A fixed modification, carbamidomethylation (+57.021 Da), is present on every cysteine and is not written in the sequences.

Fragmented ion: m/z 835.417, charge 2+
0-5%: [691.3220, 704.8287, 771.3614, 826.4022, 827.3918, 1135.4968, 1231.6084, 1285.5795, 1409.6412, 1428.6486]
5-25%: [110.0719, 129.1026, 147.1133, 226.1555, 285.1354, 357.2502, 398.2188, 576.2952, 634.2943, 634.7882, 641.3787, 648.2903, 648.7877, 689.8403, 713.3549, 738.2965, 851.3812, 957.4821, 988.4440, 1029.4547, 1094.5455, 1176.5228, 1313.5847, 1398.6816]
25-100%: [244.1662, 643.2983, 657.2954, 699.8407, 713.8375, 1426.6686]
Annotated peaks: 110.07 H immonium; 129.10 y1-H2O; 147.11 y1; 226.16 y2-H2O; 244.17 y2; 285.14 int. FH; 357.25 y3; 398.22 int. FHI; 576.30 b4; 641.38 y5; 648.29 b10-H2O²⁺; 648.79 b10-NH3²⁺; 657.30 b10²⁺; 689.84 y11²⁺; 704.83 b11-H2O²⁺; 713.35 b5; 713.84 b11²⁺; 827.39 b6; 957.48 y8; 1029.45 b8; 1094.55 y9; 1176.52 b9; 1231.61 y10; 1313.58 b10; 1398.68 a11; 1409.64 b11-NH3; 1426.67 b11
Peptide call: KYFHHNSDFHIPK
Est. probability: 99%
Intensity explained: 79% | Bonds covered: 10 of 12 | Source protein: Low affinity immunoglobulin gamma Fc region receptor III-B (FCGR3B, O75015) | Location: 149-161 | Taxon: Homo sapiens | Precursor neutral mass: 1668.819 Da | Order not shown by the fragments: K1-Y2, S7-D8

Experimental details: The biological source of the sample is Homo sapiens. The sample was digested using trypsin. The spectra were recorded with HCD fragmentation.